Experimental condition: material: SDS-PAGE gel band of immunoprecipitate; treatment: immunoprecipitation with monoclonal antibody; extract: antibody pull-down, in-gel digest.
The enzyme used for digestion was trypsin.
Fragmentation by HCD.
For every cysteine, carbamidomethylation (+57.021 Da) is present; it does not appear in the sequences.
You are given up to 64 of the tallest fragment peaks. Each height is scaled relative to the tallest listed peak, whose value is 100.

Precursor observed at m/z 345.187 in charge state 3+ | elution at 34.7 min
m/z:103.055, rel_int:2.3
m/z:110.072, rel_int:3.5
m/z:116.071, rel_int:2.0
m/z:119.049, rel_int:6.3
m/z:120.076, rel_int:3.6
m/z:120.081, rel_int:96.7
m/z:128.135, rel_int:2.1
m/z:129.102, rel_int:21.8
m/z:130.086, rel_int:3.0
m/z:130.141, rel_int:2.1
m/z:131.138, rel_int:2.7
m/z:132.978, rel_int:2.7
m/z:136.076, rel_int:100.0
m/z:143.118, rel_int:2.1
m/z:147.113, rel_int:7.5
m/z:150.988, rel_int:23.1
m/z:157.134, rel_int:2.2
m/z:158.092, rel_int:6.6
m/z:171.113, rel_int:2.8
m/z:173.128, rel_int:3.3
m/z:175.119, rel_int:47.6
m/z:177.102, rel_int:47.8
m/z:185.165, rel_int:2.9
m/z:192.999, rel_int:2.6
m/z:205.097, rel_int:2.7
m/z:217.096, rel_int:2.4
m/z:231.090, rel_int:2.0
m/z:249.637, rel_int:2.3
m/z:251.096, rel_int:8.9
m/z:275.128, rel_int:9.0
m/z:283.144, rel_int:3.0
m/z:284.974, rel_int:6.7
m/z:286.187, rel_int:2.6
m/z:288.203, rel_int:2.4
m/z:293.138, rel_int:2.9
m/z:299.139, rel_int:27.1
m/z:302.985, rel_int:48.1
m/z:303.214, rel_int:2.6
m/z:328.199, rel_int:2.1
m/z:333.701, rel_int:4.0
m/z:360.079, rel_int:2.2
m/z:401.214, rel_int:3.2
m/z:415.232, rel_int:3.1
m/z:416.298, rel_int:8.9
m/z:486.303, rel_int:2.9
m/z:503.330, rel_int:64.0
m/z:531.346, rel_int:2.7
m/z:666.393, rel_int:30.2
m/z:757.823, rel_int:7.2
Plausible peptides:
  GFYYSLKR	confident
Chemical formula: C50H72N12O12 | Theoretical neutral mass: 1032.5393 Da | Share of listed intensity explained: 65% | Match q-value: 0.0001 | Neutral mass: 1032.539 Da
Peak identities:
120.081,F immonium
136.076,Y immonium
158.092,y1-NH3
175.119,y1
177.102,a2
205.097,b2
286.187,y2-NH3
303.214,y2
333.701,y5^2
415.232,y6^2
416.298,y3
486.303,y4-NH3
503.330,y4
666.393,y5